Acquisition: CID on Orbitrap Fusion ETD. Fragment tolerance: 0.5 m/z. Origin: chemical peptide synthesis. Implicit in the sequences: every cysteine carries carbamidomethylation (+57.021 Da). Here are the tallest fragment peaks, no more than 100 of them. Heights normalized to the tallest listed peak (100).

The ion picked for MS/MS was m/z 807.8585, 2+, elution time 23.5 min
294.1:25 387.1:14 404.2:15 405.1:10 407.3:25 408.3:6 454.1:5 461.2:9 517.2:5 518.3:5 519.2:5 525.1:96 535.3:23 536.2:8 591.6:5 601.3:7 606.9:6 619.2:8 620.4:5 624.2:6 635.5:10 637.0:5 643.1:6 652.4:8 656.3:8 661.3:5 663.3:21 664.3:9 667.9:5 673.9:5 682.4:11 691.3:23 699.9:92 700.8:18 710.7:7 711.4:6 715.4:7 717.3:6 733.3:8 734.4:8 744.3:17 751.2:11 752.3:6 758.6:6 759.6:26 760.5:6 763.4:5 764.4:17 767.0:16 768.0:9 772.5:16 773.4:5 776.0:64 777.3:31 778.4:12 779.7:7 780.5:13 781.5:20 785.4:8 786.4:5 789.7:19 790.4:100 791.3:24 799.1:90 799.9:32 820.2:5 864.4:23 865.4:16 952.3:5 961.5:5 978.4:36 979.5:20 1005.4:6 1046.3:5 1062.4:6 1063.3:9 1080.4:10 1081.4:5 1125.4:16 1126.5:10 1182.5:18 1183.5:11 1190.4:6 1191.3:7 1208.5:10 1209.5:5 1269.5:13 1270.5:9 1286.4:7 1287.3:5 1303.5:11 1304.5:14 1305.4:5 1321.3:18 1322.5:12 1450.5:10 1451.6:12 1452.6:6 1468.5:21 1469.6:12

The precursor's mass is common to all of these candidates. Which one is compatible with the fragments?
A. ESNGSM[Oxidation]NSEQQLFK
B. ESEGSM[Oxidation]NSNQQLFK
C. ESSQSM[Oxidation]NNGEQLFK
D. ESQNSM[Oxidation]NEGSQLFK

Answer B: ESEGSM[Oxidation]NSNQQLFK.

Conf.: 99%
Peaks accounted for: 294.1 = y2, 407.3 = y3, 408.3 = y3 isotope, 517.2 = y4-H2O, 518.3 = y4-NH3, 535.3 = y4, 536.2 = y4 isotope, 606.9 = y10++, 619.2 = b6-H2O, 635.5 = y11++, 637.0 = b6, 663.3 = y5, 664.3 = y5 isotope, 699.9 = y12++, 751.2 = b7, 752.3 = b7 isotope, 777.3 = y6, 778.4 = y6 isotope, 799.1 = p-H2O++, 820.2 = b8-H2O, 864.4 = y7, 865.4 = y7 isotope, 952.3 = b9, 978.4 = y8, 979.5 = y8 isotope, 1062.4 = b10-H2O, 1063.3 = b10-NH3, 1080.4 = b10, 1081.4 = b10 isotope, 1125.4 = y9, 1126.5 = y9 isotope, 1190.4 = b11-H2O, 1191.3 = b11-NH3, 1208.5 = b11, 1209.5 = b11 isotope, 1269.5 = y11, 1270.5 = y11 isotope, 1303.5 = b12-H2O, 1304.5 = b12-NH3, 1305.4 = b12-NH3 isotope, 1321.3 = b12, 1322.5 = b12 isotope, 1450.5 = b13-H2O, 1451.6 = b13-NH3, 1452.6 = b13-NH3 isotope, 1468.5 = b13, 1469.6 = b13 isotope